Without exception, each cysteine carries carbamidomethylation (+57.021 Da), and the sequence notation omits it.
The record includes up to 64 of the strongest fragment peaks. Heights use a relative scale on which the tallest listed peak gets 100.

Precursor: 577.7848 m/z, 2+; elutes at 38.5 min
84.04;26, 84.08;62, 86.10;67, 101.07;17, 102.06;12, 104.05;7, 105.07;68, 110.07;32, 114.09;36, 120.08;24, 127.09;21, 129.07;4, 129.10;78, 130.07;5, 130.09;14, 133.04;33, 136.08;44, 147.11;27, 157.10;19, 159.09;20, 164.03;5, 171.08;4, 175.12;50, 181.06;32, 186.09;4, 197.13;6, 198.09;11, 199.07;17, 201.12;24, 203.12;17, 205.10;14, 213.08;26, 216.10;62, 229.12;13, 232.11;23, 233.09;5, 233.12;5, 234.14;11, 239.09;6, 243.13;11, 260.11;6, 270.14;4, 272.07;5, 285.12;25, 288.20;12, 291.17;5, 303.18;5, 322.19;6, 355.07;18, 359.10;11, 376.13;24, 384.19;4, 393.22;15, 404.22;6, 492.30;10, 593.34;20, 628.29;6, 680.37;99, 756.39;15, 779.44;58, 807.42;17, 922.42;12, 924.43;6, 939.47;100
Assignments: 84.04 [imm Q-NH3], 101.07 [imm Q], 120.08 [imm F], 133.04 [imm C(cam)], 175.12 [y1], 198.09 [b2-H2O], 199.07 [b2-NH3], 216.10 [b2], 322.19 [y2], 359.10 [b3-NH3], 376.13 [b3], 393.22 [y3], 492.30 [y4], 593.34 [y5], 680.37 [y6], 779.44 [y7], 939.47 [y8]
Suggested sequence: SQCVSTVAFR - 99%
PTMs: only the fixed ones
Theoretical neutral mass: 1153.5550 Da
Bonds covered: 8 of 9
Organism: Dreissena polymorpha

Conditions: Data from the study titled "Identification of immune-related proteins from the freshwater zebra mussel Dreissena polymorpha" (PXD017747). The sample is from Dreissena polymorpha. The sample was digested using trypsin. The instrument was Q Exactive HF.